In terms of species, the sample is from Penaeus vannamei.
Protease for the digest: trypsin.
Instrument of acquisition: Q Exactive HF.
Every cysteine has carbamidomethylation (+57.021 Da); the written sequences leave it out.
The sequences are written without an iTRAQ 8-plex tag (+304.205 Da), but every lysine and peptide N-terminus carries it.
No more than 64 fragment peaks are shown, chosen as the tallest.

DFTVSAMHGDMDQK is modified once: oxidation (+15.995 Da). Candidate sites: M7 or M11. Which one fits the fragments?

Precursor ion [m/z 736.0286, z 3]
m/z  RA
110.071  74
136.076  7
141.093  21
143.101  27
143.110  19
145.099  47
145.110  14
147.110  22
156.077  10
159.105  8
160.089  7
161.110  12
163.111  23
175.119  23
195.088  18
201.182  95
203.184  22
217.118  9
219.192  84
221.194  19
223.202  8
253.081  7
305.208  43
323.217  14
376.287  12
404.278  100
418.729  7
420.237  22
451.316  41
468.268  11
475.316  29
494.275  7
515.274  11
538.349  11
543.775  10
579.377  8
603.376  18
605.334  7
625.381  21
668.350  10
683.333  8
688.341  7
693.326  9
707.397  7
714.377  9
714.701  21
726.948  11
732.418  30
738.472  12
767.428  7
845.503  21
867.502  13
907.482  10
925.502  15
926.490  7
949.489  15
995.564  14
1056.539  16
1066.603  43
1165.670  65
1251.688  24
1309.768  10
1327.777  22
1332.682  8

The site is M11: DFTVSAMHGDM[+15.9949]DQK. Localization to M11 is in line with b10^2+ at 683.333 and b7 at 1056.539; localization to M7 is not.

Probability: 0.99
Ions assigned: y1 +K = 451.316; y2 +Q = 579.377; b1 +D = 420.237; b3 +FT = 668.350; b4 +V = 767.428; b6 +SA = 925.502; b7 +M = 1056.539; b10^2+ +HGD = 683.333; y6-64 = 949.489; b6-18 = 907.482; parent-64^3+ = 714.701; Imm-H = 110.071
Another precursor seems to contribute: VAQEISSK/2 at m/z 735.44, with y2 = 538.349; b3 = 603.376; y3 = 625.381; b4 = 732.418; y4 = 738.472; b5 = 845.503; y7 = 1066.603